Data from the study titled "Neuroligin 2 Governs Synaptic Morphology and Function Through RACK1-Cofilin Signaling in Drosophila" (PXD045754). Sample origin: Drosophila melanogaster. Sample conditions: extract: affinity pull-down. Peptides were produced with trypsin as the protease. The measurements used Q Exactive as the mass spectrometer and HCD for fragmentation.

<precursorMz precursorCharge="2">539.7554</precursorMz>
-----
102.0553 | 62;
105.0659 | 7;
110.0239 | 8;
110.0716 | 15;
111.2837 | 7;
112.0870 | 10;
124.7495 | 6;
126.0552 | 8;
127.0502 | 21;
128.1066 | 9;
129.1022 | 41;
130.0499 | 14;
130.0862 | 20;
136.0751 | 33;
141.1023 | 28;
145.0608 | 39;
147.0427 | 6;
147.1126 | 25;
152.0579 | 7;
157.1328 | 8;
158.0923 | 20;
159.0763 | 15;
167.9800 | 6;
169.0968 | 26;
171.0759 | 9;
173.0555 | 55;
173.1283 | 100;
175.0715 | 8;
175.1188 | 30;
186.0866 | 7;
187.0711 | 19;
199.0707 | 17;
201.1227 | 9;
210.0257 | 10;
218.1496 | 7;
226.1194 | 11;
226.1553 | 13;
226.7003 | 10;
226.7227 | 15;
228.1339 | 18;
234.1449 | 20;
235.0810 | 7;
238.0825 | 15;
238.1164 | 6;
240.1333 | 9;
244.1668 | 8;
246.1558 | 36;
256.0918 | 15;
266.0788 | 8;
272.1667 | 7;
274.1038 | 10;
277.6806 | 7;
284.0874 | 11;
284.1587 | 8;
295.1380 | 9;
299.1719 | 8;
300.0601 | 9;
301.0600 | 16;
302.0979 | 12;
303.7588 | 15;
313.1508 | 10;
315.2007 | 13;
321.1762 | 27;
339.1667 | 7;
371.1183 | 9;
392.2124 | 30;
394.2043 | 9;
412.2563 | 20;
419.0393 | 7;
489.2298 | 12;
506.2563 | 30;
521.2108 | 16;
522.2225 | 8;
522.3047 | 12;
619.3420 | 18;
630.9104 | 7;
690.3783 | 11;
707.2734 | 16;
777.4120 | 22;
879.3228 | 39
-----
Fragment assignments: 147.1126: y1 +K | 234.1449: y2 +S | 321.1762: y3 +S | 392.2124: y4 +A | 506.2563: y5 +N | 619.3420: y6 +L | 690.3783: y7 +A | 777.4120: y8 +S | 173.0555: b2 +DG | 302.0979: b3 +E | 129.1022: y1-18 | 130.0862: y1-17 | 489.2298: y5-17 | 284.0874: b3-18 | 371.1183: b4-18 | 145.0608: a2 | 274.1038: a3 | 299.1719: int. ALN | 102.0553: imm. E
Top hit: DGESALNASSK (very high, 99%)
Modified residues: none | Elemental formula: C42H71N13O20 | Calculated mass: 1077.4938 Da | Explained intensity: 35% | Cleavages seen: 9 of 10 | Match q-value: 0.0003 | Protein: phosphoinositide 5-phosphatase (Synj, Q5U0V7) | Residues: 944-954 | Species: Drosophila melanogaster | Order not shown by the fragments: D1-G2